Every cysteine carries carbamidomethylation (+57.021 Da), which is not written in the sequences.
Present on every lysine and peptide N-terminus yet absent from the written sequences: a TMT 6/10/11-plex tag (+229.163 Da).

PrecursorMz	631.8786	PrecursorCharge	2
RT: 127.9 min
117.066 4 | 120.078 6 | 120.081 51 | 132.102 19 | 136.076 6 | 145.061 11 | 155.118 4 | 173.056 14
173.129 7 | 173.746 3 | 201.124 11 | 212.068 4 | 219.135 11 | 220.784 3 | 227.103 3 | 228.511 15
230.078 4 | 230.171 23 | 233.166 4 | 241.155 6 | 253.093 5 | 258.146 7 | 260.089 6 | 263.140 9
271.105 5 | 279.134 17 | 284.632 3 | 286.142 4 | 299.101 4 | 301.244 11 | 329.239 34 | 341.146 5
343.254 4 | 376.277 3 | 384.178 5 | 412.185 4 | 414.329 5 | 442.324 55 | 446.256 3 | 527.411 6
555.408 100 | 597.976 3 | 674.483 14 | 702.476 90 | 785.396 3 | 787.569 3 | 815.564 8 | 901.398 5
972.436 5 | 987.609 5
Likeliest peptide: VILFIGDGSL 99%
Modifications: only the fixed ones | Molecular formula: C57[13C]4H100N11[15N]O16 | Calculated mass: 1261.7485 Da | Precursor mass error: -4.6 ppm | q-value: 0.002
Matched peaks: 555.408 -> b3, 702.476 -> b4, 442.324 -> b2, 120.081 -> imm(F), 329.239 -> b1, 230.171 -> whole tag, 132.102 -> y1, 674.483 -> a4, 173.056 -> internal GD, 145.061 -> internal GS, 219.135 -> y2, 201.124 -> y2-H2O, 301.244 -> a1, 815.564 -> b5, 258.146 -> y3-H2O, 527.411 -> a3, 260.089 -> internal DGS, 414.329 -> a2, 987.609 -> b7, 286.142 -> internal IGD, 117.066 -> internal GS-CO, 230.078 -> internal GDG, 787.569 -> a5

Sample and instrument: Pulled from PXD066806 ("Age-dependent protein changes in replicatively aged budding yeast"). The sample was sourced from Saccharomyces cerevisiae. Recorded for this sample: strain: BY4743 (diploid); material: isolated nuclei. Protease: trypsin. The peptides were measured on Q Exactive.